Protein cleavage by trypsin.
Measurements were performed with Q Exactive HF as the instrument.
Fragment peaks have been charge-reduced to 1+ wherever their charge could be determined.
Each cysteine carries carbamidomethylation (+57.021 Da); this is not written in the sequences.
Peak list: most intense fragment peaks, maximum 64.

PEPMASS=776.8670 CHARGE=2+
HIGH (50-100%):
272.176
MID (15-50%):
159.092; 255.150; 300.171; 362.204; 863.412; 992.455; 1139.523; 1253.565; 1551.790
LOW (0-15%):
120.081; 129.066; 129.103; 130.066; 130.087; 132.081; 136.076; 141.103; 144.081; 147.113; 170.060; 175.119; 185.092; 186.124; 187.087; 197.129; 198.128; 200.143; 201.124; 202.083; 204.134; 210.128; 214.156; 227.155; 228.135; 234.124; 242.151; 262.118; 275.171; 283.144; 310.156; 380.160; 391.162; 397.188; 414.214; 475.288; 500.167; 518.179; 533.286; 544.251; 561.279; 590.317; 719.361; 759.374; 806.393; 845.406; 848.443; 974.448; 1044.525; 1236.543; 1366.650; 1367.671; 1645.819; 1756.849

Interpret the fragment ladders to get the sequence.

For the precursor at m/z 776.8670 in charge state 2+, the neutral mass is 1551.719 Da.

In the y series, reading runs from the C-terminus and begins at water plus a proton (19.018):
y1 147.113: +128.095 = K
y2 204.134: +57.021 = G
y3 275.171: +71.037 = A
y4 362.204: +87.033 = S
y5 475.288: +113.084 = L/I
y6 590.317: +115.029 = D
y7 719.361: +129.044 = E
y8 806.393: +87.032 = S
y9 863.412: +57.019 = G
y10 992.455: +129.043 = E
y11 1139.523: +147.068 = F
y12 1253.565: +114.042 = N
y13 1366.650: +113.085 = L/I
Gap between the last y ion and the whole peptide (MH+): 186.08 = W

b-ion series, N-terminus onward, starting at 1.007 (a proton):
b2 300.171: +299.164 = a gap that may be L/I + W (this step gives no order)
b3 414.214: +114.043 = N
b4 561.279: +147.065 = F

Matched to WINFEGSEDLSAGK, 1551.721 Da calc. The masses do not tell L from I, so that choice is not read from the ladders.

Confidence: 99%
Peak labels: 120.081 is imm(F) | 129.066 is internal AG | 129.103 is y1-H2O | 130.087 is y1-NH3 | 147.113 is y1 | 159.092 is imm(W) | 186.124 is y2-H2O | 201.124 is internal LS | 204.134 is y2 | 228.135 is internal IN | 234.124 is internal NF-CO | 262.118 is internal NF | 272.176 is a2 | 275.171 is y3 | 300.171 is b2 | 362.204 is y4 | 391.162 is internal NFE | 397.188 is b3-NH3 | 414.214 is b3 | 475.288 is y5 | 533.286 is a4 | 544.251 is b4-NH3 | 561.279 is b4 | 590.317 is y6 | 719.361 is y7 | 806.393 is y8 | 845.406 is y9-H2O | 863.412 is y9 | 974.448 is y10-H2O | 992.455 is y10 | 1139.523 is y11 | 1236.543 is y12-NH3 | 1253.565 is y12 | 1366.650 is y13